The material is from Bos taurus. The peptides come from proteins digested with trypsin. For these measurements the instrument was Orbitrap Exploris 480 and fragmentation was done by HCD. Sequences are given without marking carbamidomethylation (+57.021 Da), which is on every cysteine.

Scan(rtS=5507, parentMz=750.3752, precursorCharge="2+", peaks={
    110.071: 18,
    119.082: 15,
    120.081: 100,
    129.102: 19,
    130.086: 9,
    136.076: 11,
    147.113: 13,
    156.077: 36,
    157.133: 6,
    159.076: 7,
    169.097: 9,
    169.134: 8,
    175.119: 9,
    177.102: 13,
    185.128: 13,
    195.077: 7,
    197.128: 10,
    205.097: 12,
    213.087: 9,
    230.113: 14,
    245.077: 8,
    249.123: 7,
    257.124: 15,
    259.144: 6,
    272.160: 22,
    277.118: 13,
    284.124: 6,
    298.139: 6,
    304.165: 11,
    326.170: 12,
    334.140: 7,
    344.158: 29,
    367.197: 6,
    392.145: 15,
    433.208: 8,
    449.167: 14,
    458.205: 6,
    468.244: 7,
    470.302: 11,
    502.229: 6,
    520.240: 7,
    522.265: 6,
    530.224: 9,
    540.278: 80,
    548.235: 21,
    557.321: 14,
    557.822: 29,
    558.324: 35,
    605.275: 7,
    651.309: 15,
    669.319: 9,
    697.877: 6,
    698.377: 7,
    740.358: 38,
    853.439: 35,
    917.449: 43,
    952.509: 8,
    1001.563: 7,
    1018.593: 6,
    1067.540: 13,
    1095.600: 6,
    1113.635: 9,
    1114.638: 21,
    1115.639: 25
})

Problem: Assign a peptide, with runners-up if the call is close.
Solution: VGFEDVIAEPVSTH, 0.99

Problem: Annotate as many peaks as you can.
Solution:
156.08	y1
257.12	y2
344.16	y3
540.28	y5
669.32	y6
740.36	y7
853.44	y8
952.51	y9
1067.54	y10
304.17	b3
433.21	b4
548.24	b5
522.27	y5-H2O
651.31	y6-H2O
530.22	b5-H2O
129.10	a2
520.24	a5
157.13	internal IA-CO
169.13	internal PV-CO
177.10	internal GF-CO
185.13	internal IA
197.13	internal PV
205.10	internal GF
245.08	internal ED
249.12	internal FE-CO
277.12	internal FE
298.14	internal AEP
326.17	internal EPV
334.14	internal GFE
392.15	internal FED
449.17	internal GFED
110.07	immonium H
120.08	immonium F

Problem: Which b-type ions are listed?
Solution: b3, b4 and b5.

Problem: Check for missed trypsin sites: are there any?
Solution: None present.

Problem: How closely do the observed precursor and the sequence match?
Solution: The calculated value is m/z 750.3725, and the resulting error is +3.6 ppm.